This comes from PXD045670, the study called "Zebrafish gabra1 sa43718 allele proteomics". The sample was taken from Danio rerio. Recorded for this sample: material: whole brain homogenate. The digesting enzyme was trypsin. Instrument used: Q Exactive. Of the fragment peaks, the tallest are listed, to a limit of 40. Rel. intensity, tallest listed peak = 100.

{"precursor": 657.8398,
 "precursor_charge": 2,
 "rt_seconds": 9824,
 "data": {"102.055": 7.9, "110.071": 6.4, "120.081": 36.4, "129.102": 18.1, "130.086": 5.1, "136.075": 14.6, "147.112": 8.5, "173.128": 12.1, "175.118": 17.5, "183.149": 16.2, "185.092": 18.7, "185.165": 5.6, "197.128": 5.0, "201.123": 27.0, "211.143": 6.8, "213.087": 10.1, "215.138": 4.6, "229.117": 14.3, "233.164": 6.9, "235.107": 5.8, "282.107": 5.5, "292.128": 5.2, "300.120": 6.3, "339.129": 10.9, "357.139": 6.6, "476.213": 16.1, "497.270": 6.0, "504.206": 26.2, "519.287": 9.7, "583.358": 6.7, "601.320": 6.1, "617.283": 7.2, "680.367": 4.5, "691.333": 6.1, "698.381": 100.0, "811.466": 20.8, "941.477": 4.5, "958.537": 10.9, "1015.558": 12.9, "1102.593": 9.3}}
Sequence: DPSGFIPSPLER [0.99]
PTMs: none
Chemical formula: C59H91N15O19
Precursor error: +2.6 ppm
Matched intensity: 70%
Source protein: Nuclear pore complex protein Nup205 isoform X1 (nup205, A0A8M9PFD6)
Organism: Danio rerio
Precursor neutral mass: 1313.665 Da
Residues the ladder does not order: D1-P2, S8-E11
Assigned peaks:
imm E: 102.055
imm F: 120.081
y1: 175.118
internal IP-CO: 183.149
a2: 185.092
internal IP: 211.143
b2: 213.087
b3-H2O: 282.107
internal SGF: 292.128
b3: 300.120
b4-H2O: 339.129
b4: 357.139
a5: 476.213
y4-NH3: 497.270
b5: 504.206
y5: 601.320
b6: 617.283
y6-H2O: 680.367
y6: 698.381
y7: 811.466
y8: 958.537
y9: 1015.558
y10: 1102.593